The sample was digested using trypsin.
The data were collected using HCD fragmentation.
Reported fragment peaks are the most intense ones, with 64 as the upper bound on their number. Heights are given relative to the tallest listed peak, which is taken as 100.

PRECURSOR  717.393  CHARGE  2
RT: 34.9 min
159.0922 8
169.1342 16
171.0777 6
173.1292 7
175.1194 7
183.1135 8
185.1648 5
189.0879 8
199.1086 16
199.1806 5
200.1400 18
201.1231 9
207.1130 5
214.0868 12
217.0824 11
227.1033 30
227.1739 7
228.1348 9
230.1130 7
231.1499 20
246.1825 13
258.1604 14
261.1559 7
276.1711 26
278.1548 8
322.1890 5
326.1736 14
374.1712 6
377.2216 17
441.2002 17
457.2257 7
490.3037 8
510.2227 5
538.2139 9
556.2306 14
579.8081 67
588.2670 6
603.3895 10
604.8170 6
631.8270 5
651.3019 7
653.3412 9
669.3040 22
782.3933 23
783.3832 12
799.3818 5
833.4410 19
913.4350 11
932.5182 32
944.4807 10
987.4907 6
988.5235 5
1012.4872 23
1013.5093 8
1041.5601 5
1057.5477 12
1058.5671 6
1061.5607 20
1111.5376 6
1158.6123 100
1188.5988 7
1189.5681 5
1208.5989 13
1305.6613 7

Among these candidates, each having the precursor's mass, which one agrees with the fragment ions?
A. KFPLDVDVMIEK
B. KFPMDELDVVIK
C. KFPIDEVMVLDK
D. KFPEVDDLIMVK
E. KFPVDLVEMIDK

D: KFPEVDDLIMVK. Matched b and y ions: 7 for A, 6 for B, 7 for C, 15 for D and 6 for E.

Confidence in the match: almost certain, 99%
Assignments: int PE-CO 199.1086; int LI-CO 199.1806; int PE 227.1033; int LI 227.1739; y2 246.1825; b2-H2O 258.1604; b2 276.1711; int PEV 326.1736; int FPE 374.1712; y3 377.2216; int PEVD 441.2002; y4 490.3037; y10++ 579.8081; y5 603.3895; y11++ 653.3412; y7 833.4410; y8 932.5182; b8 944.4807; b9 1057.5477; y9 1061.5607; y10 1158.6123; b10 1188.5988; y11 1305.6613